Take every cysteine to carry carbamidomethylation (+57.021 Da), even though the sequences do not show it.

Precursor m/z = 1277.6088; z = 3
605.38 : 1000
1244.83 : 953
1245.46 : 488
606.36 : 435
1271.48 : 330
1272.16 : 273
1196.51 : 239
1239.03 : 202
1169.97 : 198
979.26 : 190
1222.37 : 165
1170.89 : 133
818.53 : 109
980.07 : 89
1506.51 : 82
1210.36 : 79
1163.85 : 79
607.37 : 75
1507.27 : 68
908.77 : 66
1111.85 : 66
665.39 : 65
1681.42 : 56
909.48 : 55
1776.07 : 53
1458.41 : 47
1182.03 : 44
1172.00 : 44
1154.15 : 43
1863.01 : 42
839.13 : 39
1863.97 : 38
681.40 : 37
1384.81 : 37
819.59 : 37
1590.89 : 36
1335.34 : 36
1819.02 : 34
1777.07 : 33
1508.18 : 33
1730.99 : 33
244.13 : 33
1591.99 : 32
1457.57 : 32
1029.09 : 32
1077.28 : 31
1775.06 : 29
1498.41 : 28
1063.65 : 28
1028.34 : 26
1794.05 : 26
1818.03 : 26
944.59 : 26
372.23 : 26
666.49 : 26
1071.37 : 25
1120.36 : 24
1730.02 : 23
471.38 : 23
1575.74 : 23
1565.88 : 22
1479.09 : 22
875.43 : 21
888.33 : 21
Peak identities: {"p-H3PO4³⁺": 1244.83, "p-H2O³⁺": 1271.48, "b19-H3PO4²⁺": 979.26, "y7": 818.53, "b29²⁺": 1506.51, "y35-H2O²⁺": 1863.01, "b16²⁺": 839.13, "y6": 681.40, "y7 isotope": 819.59, "y15": 1590.89, "y26-H3PO4²⁺": 1335.34, "y2": 244.13, "y15 isotope": 1591.99, "b29-H3PO4²⁺": 1457.57, "y17": 1775.06, "b10": 1063.65, "y3": 372.23, "b21-H3PO4²⁺": 1071.37, "b33²⁺": 1730.02, "y4": 471.38, "b8": 875.43}
Best hit: SPQNSHSHSTPSSSVRPN(+0.98)S(+79.97)PSPTALAFGDHPIVQPK selected as M+1
Assignment confidence: 0.20
Could also be: SPQNSHSHSTPSSSVRPNS(+79.97)PSPTALAFGDHPIVQPK selected as M+2, probability 0.20; SPQNSHSHSTPS(+79.97)SSVRPNSPSPTALAFGDHPIVQPK selected as M+2, probability 0.05; SPQNSHSHSTPSSS(+79.97)VRPNSPSPTALAFGDHPIVQPK selected as M+2, probability 0.05
Neutral mass: 3829.805 Da (M+1 peak)

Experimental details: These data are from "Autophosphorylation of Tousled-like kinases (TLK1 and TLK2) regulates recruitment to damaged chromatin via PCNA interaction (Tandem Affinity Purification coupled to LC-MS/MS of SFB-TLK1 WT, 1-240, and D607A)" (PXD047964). The specimen is from Homo sapiens. Conditions of this sample: strain: HEK293T; material: cells; treatment: tandem affinity purification with SFB-TLK1 bait; extract: streptavidin and S-protein affinity purified complexes. The peptides result from digestion with trypsin. The instrument in this experiment was Orbitrap Fusion Lumos. Low-resolution MS/MS; allow 0.5 m/z on fragment masses.